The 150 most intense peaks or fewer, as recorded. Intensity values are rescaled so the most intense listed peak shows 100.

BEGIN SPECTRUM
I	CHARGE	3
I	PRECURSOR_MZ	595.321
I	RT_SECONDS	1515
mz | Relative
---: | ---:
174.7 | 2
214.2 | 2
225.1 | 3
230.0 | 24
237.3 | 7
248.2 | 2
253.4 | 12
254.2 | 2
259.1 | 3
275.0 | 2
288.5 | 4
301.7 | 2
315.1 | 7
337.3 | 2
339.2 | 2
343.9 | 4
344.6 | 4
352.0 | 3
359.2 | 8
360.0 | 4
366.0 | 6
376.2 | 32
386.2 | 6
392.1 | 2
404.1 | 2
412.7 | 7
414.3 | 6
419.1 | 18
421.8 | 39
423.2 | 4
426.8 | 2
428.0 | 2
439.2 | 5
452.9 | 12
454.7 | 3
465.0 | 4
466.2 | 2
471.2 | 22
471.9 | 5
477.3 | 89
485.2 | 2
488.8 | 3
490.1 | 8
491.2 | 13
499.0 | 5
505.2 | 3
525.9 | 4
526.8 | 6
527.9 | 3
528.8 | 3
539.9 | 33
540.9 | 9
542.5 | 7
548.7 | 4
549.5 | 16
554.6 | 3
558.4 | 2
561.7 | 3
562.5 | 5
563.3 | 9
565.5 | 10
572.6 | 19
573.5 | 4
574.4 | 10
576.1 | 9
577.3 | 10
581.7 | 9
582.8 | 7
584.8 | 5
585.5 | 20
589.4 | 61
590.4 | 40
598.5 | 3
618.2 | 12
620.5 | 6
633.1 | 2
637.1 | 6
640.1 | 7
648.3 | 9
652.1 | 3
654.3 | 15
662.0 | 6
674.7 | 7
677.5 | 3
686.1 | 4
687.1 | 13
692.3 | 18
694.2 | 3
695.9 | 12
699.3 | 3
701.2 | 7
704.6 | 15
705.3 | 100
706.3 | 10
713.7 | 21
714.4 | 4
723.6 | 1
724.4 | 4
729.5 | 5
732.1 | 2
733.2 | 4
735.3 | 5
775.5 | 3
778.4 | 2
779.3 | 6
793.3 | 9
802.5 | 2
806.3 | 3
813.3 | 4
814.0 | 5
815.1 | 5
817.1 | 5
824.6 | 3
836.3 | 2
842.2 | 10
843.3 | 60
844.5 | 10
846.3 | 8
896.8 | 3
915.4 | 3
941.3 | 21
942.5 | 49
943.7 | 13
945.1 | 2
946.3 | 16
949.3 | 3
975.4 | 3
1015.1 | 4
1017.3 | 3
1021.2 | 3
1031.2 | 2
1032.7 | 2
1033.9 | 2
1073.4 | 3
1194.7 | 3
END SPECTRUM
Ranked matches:
  [+229.1629]-EPEEEVHDLTK[+229.1629]: secure, 99%
Formula: C72[13C]8H128N16[15N]2O27
Theoretical neutral mass: 1782.9405 Da
Protein's organism: Mus musculus
Measured neutral mass: 1782.941 Da
Residues the ladder does not order: P2-E3, D8-L9
Matched peaks:
359.2 → b1
376.2 → y1
421.8 → y5^2
471.2 → y6^2
477.3 → y2
585.5 → b3
589.4 → parent-H2O^3
654.3 → b9^2
695.9 → b10-H2O^2
705.3 → y4
706.3 → y4 M+1
713.7 → y10^2
843.3 → b5
844.5 → b5 M+1
942.5 → b6
943.7 → b6 M+1

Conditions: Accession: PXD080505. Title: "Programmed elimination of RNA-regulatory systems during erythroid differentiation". Species listed for the study: Homo sapiens and Mus musculus. The proteins underwent trypsin digestion. The data were collected using CID fragmentation. Low-resolution MS/MS; allow 0.5 m/z on fragment masses.